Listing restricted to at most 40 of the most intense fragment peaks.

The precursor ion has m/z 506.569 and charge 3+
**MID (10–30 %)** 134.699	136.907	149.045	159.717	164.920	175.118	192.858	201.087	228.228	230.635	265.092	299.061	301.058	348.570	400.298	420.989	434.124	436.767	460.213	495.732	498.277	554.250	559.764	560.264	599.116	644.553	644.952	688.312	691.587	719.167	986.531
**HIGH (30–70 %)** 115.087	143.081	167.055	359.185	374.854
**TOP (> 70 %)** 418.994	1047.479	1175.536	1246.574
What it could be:
- AAEAGAGASDAADRER - 99%
Share of listed intensity explained: 50%
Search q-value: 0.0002
Order taken from the database: S9-D10, A11-D13, R14-E15
Labelled peaks:
115.087: a2
143.081: b2
175.118: y1
201.087: internal-AE
230.635: y3^2+
359.185: y6^2+
460.213: y8^2+
495.732: y9^2+
559.764: y11^2+
560.264: y11^2+ 13C
688.312: y14^2+
1047.479: y10
1175.536: y12
1246.574: y13

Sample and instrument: The study examines the role of acylamino acid-releasing enzymes (AARE), proteases acting on oxidized proteins, in plant ageing in the moss Physcomitrella and in Arabidopsis. Proteomics here covers immunoprecipitations of Citrine-tagged PpAARE isoforms from Physcomitrella protonema to identify the tagged protein and its interaction partners, including other AARE isoforms. Recorded for this sample: organism: Physcomitrella patens. Digestion of the proteins employed trypsin. The peptides were measured on Q Exactive.